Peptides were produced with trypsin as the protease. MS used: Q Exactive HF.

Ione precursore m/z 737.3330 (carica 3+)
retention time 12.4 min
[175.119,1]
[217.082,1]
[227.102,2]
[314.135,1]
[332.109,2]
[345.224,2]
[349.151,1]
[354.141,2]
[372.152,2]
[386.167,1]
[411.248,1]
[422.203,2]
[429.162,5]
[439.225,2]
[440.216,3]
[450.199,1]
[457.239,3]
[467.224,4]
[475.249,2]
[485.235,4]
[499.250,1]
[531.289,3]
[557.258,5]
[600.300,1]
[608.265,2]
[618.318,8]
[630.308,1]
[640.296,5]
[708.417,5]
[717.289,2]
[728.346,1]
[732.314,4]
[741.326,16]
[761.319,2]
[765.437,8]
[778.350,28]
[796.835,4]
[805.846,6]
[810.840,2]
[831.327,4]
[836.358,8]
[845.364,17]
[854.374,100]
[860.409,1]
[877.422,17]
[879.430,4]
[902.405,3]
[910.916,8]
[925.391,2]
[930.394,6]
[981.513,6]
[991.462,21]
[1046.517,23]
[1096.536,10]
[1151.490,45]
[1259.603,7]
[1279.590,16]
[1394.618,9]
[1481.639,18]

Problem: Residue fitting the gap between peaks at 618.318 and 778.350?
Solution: The spacing of 160.032 matches cysteine (C) with carbamidomethylation, whose residue mass is 160.031.

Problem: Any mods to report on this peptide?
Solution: Yes. To report: carbamidomethylation on C12 and carbamidomethylation on C15.

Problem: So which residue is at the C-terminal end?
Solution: R, arginine.

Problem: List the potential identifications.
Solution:
  GSGTSIPESDKC[+57.0215]NVC[+57.0215]SGEGLR	99%

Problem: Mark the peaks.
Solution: {"175.12": "y_1 +R", "345.22": "y_3 +GL", "531.29": "y_5 +GE", "618.32": "y_6 +S", "778.35": "y_7 +C[+57.0215]", "877.42": "y_8 +V", "991.46": "y_9 +N", "1151.49": "y_10 +C[+57.0215]", "1279.59": "y_11 +K", "640.30": "y_11++", "1394.62": "y_12 +D", "1481.64": "y_13 +S", "741.33": "y_13++", "805.85": "y_14++ +E", "854.37": "y_15++ +P", "910.92": "y_16++ +I", "600.30": "b_7", "796.84": "b_15++", "457.24": "y_4-NH3", "761.32": "y_7-NH3", "732.31": "y_13-H2O++", "845.36": "y_15-H2O++", "902.41": "y_16-NH3++", "372.15": "b_5-H2O", "485.24": "b_6-H2O", "217.08": "int. ES", "227.10": "int. PE", "314.14": "int. PES", "332.11": "int. ESD", "429.16": "int. PESD", "557.26": "int. PESDK", "717.29": "int. PESDKC[+57.0215]"}

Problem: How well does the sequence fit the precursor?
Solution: theoretical_mz=737.3319; error=+1.5 ppm.